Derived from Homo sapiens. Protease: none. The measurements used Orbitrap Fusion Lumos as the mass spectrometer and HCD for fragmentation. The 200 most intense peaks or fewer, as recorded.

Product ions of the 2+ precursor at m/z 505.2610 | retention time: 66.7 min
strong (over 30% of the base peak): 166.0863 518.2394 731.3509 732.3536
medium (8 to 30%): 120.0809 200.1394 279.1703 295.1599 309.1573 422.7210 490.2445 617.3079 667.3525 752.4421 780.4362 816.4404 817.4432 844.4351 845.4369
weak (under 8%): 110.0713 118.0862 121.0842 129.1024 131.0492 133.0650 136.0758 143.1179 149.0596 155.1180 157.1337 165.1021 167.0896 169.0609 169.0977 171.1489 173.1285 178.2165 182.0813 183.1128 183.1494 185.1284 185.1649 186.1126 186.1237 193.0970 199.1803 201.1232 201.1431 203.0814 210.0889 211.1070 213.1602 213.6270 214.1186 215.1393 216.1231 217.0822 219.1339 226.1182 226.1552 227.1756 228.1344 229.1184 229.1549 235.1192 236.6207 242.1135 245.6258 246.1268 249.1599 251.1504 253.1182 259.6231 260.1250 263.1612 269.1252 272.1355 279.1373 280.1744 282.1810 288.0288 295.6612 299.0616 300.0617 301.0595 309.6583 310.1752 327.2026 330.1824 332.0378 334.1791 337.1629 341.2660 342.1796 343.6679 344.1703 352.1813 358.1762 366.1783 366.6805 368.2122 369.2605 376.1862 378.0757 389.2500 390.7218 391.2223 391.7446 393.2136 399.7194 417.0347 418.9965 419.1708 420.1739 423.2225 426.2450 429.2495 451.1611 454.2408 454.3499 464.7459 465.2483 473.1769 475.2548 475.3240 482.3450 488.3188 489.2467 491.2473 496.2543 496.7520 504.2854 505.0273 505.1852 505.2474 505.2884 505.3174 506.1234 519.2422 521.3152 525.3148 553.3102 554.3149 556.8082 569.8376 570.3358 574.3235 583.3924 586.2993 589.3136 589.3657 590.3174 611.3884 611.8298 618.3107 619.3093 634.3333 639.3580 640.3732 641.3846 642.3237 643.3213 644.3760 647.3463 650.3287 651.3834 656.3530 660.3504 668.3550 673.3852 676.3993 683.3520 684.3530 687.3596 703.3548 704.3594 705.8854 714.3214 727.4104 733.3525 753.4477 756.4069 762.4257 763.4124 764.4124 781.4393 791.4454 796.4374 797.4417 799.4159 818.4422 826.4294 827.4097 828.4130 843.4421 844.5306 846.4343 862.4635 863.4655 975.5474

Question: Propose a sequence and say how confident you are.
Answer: RDM(+15.99)VVNLF (high, 99%)

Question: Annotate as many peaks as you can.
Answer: 166.09: y1, 279.17: y2, 393.21: y3, 272.14: b2, 419.17: b3, 518.24: b4, 259.62: b4²⁺, 617.31: b5, 309.16: b5²⁺, 731.35: b6, 366.18: b6²⁺, 844.44: b7, 422.72: b7²⁺, 376.19: y3-NH3, 475.25: y4-NH3, 574.32: y5-NH3, 454.24: b4-CH4SO, 553.31: b5-CH4SO, 667.35: b6-CH4SO, 714.32: b6-NH3, 780.44: b7-CH4SO, 826.43: b7-H2O, 827.41: b7-NH3, 490.24: a4, 589.31: a5, 703.35: a6, 816.44: a7, 496.25: precursor-H2O²⁺, 186.12: int. VN-CO, 200.14: int. NL-CO, 214.12: int. VN, 228.13: int. NL, 327.20: int. VNL, 120.08: imm F, 121.08: imm F M+1, 167.09: y1 M+1, 201.14: int. NL-CO M+1, 260.13: b4²⁺ M+1, 280.17: y2 M+1, 309.66: b5²⁺ M+1, 366.68: b6²⁺ M+1, 420.17: b3 M+1, 423.22: b7²⁺ M+1, 491.25: a4 M+1, 496.75: precursor-H2O²⁺ M+1, 519.24: b4 M+1, 554.31: b5-CH4SO M+1, 590.32: a5 M+1, 618.31: b5 M+1, 619.31: b5 M+2, 668.36: b6-CH4SO M+1, 704.36: a6 M+1, 732.35: b6 M+1, 733.35: b6 M+2, 781.44: b7-CH4SO M+1, 817.44: a7 M+1, 818.44: a7 M+2, 828.41: b7-NH3 M+1, 845.44: b7 M+1, 846.43: b7 M+2